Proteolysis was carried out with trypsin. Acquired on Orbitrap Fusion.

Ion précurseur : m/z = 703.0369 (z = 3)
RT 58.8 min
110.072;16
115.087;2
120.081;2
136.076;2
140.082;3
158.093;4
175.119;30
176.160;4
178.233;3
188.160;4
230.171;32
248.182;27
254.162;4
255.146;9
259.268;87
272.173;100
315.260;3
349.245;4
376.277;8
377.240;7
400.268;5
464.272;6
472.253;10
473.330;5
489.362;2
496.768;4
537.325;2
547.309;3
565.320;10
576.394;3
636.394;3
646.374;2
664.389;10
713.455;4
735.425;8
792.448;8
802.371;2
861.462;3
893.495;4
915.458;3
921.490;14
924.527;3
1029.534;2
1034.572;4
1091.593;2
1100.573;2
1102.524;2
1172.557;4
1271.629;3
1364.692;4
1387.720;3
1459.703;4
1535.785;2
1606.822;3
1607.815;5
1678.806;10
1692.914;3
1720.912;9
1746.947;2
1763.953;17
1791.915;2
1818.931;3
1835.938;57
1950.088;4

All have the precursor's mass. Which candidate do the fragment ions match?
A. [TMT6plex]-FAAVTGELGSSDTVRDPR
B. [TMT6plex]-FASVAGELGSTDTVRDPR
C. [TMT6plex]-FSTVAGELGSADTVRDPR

C
How many b and y ions does each candidate match? 6 for A, 6 for B and 14 for C.

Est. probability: 99%
Annotation:
mz,ion
120.081,F immonium
158.093,y(1)-NH3
175.119,y(1)
230.171,intact tag
254.162,y(2)-H2O
255.146,y(2)-NH3
272.173,y(2)
349.245,a(1)
377.240,b(1)
464.272,b(2)
472.253,DTVR internal
537.325,a(3)
547.309,b(3)-H2O
565.320,b(3)
636.394,a(4)
646.374,b(4)-H2O
664.389,b(4)
735.425,b(5)
792.448,b(6)
893.495,a(7)
921.490,b(7)
1034.572,b(8)
1091.593,b(9)
1364.692,b(12)
1692.914,a(15)
1720.912,b(15)
1835.938,b(16)